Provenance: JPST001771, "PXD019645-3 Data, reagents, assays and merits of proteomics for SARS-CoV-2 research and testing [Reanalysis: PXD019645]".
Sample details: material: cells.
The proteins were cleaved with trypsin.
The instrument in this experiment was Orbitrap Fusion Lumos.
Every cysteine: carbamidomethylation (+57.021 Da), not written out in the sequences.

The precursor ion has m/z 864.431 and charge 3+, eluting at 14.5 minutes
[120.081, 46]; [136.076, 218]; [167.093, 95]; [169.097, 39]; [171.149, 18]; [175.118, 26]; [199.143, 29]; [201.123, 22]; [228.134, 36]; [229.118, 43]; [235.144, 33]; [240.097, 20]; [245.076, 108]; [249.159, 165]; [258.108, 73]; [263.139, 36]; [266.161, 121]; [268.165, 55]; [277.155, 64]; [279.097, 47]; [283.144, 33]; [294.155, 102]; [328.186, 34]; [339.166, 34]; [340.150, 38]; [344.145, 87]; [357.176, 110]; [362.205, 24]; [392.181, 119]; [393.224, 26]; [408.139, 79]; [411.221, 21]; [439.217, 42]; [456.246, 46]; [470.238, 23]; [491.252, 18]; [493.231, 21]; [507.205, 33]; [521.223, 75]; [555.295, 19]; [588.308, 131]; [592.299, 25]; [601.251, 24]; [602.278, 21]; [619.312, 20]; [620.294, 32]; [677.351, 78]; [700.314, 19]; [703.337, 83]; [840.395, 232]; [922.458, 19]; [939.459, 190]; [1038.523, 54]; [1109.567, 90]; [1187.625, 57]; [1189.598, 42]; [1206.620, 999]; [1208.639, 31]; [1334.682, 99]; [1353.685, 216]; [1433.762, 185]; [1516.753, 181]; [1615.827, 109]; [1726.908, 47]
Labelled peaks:
- 175.12: y1 +R
- 588.31: y5
- 703.34: y6 +D
- 840.40: y7 +H
- 939.46: y8 +V
- 470.24: y8 2+
- 1038.52: y9 +V
- 1109.57: y10 +A
- 555.30: y10 2+
- 1206.62: y11 +P
- 1353.69: y12 +F
- 677.35: y12 2+
- 1516.75: y13 +Y
- 1615.83: y14 +V
- 922.46: y16 2+ +EV
- 277.16: b2 +LY
- 392.18: b3 +D
- 521.22: b4 +E
- 620.29: b5 +V
- 1189.60: y11-NH3
- 602.28: b5-H2O
- 249.16: a2
- 493.23: a4
- 592.30: a5
- 169.10: int(PA)
- 171.15: int(VV-CO)
- 199.14: int(VV)
- 201.12: int(EV-CO)
- 228.13: int(VQ)
- 229.12: int(EV)
- 235.14: int(VY-CO)
- 240.10: int(QE-H2O)
- 245.08: int(DE)
- 258.11: int(QE)
- 263.14: int(VY)
- 268.17: int(PAV)
- 279.10: int(YD)
- 328.19: int(EVV)
- 339.17: int(EVQ-H2O)
- 344.15: int(DEV)
- 357.18: int(EVQ)
- 362.21: int(VVY)
- 408.14: int(YDE)
- 456.25: int(VQEV)
- 491.25: int(EVVY)
- 507.21: int(YDEV)
- 120.08: Imm-F
- 136.08: Imm-Y
Candidate: LYDEVQEVVYFPAVVHDNLGER [0.99]
Mods: none
Chemical formula: C118H175N29O37
Backbone bonds with an ion: 16 of 21
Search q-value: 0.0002
Precursor neutral mass: 2590.271 Da
Residues the ladder does not order: L1-Y2, E7-V8, N18-E21